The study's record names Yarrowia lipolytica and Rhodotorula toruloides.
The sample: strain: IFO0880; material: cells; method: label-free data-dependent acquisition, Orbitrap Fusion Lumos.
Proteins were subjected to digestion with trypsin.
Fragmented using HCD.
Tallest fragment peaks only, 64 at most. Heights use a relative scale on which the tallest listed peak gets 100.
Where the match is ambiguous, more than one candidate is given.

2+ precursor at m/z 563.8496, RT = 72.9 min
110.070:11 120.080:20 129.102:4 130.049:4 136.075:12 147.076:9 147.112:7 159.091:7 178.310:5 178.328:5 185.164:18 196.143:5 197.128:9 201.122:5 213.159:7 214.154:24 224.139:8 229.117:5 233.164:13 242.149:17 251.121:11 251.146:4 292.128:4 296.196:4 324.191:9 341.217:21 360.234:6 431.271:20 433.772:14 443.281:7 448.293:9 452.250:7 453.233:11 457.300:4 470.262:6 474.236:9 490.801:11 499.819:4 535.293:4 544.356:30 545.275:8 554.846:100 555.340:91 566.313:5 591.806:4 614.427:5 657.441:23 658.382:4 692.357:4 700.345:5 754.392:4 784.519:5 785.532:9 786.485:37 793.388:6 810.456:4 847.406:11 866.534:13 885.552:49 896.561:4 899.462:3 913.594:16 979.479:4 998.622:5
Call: QLVEILAGRK
Posterior probability: 0.99
Molecular formula: C50H91N15O14
Calculated mass: 1125.6870 Da
Explained intensity: 66%
Cleavages seen: 8 of 9
Protein match: D-lactate dehydratase (FGENESH: predicted gene_1.512, A0A0K3CBY2)
Organism: Rhodotorula toruloides
Cleavage: one end was not made by the enzyme
Residues the ladder does not order: G8-R9
Fragment assignments:
precursor-H2O^2: 554.846
precursor-NH3^2: 555.340
y8: 885.552
y7: 786.485
y5: 544.356
a2: 214.154
y6: 657.441
b3: 341.217
y4: 431.271
internal-LV-CO: 185.164
b2: 242.149
b4-NH3: 453.233
b9^2: 490.801
b3-NH3: 324.191
b2-H2O: 224.139
y1: 147.112
internal-LV: 213.159
b4-H2O: 452.250
y8^2: 443.281
b4: 470.262
y3: 360.234
internal-VE: 229.117
b5-NH3: 566.313
internal-VE-CO: 201.122
y9: 998.622
y1-H2O: 129.102
y9^2: 499.819